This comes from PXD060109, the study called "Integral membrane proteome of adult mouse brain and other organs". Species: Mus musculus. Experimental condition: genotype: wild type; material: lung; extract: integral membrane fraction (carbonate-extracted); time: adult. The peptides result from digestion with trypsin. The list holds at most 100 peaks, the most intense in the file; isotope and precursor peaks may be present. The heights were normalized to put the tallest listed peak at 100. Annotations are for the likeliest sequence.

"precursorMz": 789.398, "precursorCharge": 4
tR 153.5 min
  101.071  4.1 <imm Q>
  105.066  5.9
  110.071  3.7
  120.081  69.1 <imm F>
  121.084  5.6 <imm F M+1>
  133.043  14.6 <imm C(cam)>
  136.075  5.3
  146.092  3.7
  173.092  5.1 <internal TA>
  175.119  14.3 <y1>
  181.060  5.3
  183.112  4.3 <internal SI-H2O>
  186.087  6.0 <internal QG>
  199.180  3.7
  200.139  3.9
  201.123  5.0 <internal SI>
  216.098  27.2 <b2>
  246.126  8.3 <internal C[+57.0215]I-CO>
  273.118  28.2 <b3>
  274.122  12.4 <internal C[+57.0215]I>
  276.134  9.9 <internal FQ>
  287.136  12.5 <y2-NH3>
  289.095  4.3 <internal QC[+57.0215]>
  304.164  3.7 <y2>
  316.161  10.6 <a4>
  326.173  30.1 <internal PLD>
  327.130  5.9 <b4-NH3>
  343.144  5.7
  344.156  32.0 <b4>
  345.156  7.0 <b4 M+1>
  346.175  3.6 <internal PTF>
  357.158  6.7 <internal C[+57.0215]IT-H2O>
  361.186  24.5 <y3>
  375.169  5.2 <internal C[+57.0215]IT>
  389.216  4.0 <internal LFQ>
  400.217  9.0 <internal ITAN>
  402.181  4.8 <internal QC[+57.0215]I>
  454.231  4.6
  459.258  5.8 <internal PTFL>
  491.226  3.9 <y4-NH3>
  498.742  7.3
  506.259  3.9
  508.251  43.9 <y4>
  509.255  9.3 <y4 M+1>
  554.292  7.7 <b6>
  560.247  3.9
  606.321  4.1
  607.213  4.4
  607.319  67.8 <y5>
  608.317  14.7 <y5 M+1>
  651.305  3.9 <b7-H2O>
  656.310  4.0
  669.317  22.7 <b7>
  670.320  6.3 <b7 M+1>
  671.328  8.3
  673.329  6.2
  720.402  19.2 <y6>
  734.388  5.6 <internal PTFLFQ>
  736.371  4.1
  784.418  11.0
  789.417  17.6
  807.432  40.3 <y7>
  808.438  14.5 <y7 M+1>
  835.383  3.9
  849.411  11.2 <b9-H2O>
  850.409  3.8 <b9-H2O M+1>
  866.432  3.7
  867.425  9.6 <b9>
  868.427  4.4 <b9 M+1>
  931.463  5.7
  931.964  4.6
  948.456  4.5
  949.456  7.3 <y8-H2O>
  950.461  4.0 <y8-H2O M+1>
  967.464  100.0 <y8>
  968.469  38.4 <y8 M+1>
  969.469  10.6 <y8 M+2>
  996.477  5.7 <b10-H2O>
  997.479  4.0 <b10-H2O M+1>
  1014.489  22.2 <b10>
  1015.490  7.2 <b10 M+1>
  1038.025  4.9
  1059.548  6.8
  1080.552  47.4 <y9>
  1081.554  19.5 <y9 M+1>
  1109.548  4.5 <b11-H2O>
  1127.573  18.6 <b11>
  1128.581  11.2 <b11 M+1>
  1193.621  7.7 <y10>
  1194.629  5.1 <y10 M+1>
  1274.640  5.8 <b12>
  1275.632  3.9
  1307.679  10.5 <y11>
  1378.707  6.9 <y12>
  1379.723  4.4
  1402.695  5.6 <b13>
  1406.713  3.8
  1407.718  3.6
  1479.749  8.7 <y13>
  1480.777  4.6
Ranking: {"SQGAPLDPTFLFQC[+57.0215]ITANIIC[+57.0215]SIVFGER": "99%"}
Elemental formula: C141H220N36O42S2
Calculated monoisotopic mass: 3153.5627 Da
Bonds covered: 23 of 27
Protein's organism: Mus musculus